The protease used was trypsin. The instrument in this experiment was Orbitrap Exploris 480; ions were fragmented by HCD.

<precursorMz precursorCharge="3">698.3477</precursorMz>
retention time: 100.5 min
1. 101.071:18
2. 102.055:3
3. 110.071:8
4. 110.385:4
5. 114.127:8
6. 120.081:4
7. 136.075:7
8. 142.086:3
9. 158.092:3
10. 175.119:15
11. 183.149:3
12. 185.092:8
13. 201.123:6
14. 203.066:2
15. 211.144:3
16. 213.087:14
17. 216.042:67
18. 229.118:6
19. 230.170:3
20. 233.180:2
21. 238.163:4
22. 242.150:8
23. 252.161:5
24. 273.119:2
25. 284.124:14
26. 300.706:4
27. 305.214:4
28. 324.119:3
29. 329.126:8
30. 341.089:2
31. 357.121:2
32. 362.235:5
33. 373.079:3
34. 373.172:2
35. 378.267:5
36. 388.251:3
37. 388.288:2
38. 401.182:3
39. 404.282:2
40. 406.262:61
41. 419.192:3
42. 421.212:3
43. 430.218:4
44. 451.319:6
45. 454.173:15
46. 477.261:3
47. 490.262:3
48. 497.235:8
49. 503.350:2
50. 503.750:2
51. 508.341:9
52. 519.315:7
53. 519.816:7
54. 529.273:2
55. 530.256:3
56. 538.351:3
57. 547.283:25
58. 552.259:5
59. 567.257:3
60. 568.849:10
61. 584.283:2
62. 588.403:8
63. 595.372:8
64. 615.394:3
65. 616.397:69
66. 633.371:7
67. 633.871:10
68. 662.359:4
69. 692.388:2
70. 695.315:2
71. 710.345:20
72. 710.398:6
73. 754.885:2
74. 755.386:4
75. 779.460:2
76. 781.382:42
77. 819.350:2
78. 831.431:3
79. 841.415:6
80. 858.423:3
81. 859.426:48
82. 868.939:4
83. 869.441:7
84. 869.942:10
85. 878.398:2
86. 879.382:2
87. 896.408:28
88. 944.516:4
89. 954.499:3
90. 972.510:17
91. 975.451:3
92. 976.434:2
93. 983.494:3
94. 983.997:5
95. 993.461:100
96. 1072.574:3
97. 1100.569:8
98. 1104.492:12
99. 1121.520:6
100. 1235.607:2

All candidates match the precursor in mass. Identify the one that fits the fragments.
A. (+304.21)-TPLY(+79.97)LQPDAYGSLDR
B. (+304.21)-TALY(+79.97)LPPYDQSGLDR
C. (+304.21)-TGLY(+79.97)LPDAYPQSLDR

A. b and y ion matches: 14 for A, 3 for B and 3 for C.

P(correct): 99%
Annotated peaks:
m/z 175.12: y1 +R
m/z 490.26: y4 +SLD
m/z 547.28: y5 +G
m/z 710.35: y6 +Y
m/z 781.38: y7 +A
m/z 896.41: y8 +D
m/z 993.46: y9 +P
m/z 497.24: y9^2
m/z 1121.52: y10 +Q
m/z 406.26: b1 +(+304.21)-T
m/z 616.40: b3 +PL
m/z 859.43: b4 +Y(+79.97)
m/z 972.51: b5 +L
m/z 1100.57: b6 +Q
m/z 158.09: y1-NH3
m/z 273.12: y2-NH3
m/z 529.27: y5-H2O
m/z 530.26: y5-NH3
m/z 878.40: y8-H2O
m/z 879.38: y8-NH3
m/z 975.45: y9-H2O
m/z 976.43: y9-NH3
m/z 1104.49: y10-NH3
m/z 552.26: y10-H2O^2
m/z 841.42: b4-H2O
m/z 954.50: b5-H2O
m/z 378.27: a1
m/z 588.40: a3
m/z 831.43: a4
m/z 944.52: a5
m/z 1072.57: a6
m/z 183.15: internal PL-CO
m/z 185.09: internal PD-CO
m/z 201.12: internal SL
m/z 211.14: internal PL
m/z 213.09: internal PD
m/z 229.12: internal LD
m/z 242.15: internal LQ
m/z 284.12: internal PDA
m/z 329.13: internal LY(+79.97)-CO
m/z 357.12: internal LY(+79.97)
m/z 373.17: internal GSLD
m/z 454.17: internal PLY(+79.97)
m/z 567.26: internal PLY(+79.97)L
m/z 695.32: internal PLY(+79.97)LQ
m/z 101.07: Q immonium
m/z 136.08: Y immonium
m/z 216.04: Y(ph) immonium
m/z 305.21: intact tag